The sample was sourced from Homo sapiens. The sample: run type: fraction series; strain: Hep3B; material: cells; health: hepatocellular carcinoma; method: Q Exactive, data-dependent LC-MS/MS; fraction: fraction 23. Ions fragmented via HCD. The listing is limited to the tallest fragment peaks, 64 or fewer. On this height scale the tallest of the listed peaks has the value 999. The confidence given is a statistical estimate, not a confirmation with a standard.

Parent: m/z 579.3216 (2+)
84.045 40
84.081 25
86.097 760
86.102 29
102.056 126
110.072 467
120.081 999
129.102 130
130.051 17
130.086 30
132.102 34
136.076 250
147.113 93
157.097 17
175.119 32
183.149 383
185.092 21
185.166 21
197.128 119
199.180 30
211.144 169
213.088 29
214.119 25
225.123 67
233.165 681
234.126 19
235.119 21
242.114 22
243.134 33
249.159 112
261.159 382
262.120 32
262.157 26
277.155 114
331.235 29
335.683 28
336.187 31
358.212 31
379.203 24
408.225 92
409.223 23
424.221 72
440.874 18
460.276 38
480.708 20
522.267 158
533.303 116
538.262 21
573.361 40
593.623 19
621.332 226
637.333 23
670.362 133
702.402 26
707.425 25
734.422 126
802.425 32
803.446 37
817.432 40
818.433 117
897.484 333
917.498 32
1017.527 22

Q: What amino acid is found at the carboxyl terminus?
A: Residue: lysine (K).

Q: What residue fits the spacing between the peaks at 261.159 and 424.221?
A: The difference is 163.062, which corresponds to tyrosine (Y), residue mass 163.063.

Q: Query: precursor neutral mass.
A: By the relation M = (m/z − 1.00728) × 2, M is 1156.629 Da.

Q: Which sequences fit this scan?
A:
* FLYLVNFNK, probability 0.99

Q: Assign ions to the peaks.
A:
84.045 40 ?
84.081 25 immonium K-NH3
86.097 760 immonium L/I
86.102 29 ?
102.056 126 ?
110.072 467 ?
120.081 999 immonium F
129.102 130 y1-H2O
130.051 17 ?
130.086 30 y1-NH3
132.102 34 ?
136.076 250 immonium Y
147.113 93 y1
157.097 17 ?
175.119 32 ?
183.149 383 ?
185.092 21 ?
185.166 21 ?
197.128 119 ?
199.180 30 ?
211.144 169 ?
213.088 29 ?
214.119 25 int. VN
225.123 67 ?
233.165 681 a2
234.126 19 ?
235.119 21 ?
242.114 22 ?
243.134 33 ?
249.159 112 int. LY-CO
261.159 382 b2
262.120 32 int. NF
262.157 26 ?
277.155 114 int. LY
331.235 29 ?
335.683 28 ?
336.187 31 ?
358.212 31 ?
379.203 24 ?
408.225 92 y3
409.223 23 ?
424.221 72 b3
440.874 18 ?
460.276 38 ?
480.708 20 ?
522.267 158 y4
533.303 116 ?
538.262 21 ?
573.361 40 ?
593.623 19 ?
621.332 226 y5
637.333 23 ?
670.362 133 ?
702.402 26 ?
707.425 25 ?
734.422 126 y6
802.425 32 ?
803.446 37 ?
817.432 40 ?
818.433 117 ?
897.484 333 b7
917.498 32 ?
1017.527 22 ?
Another precursor seems to contribute: PLFLVHPIEGSTTVFHSLASR [z=4] - 175.119 y1; 211.144 b2; 358.212 b3; 533.303 y5; 670.362 y6; 707.425 b6; 817.432 y7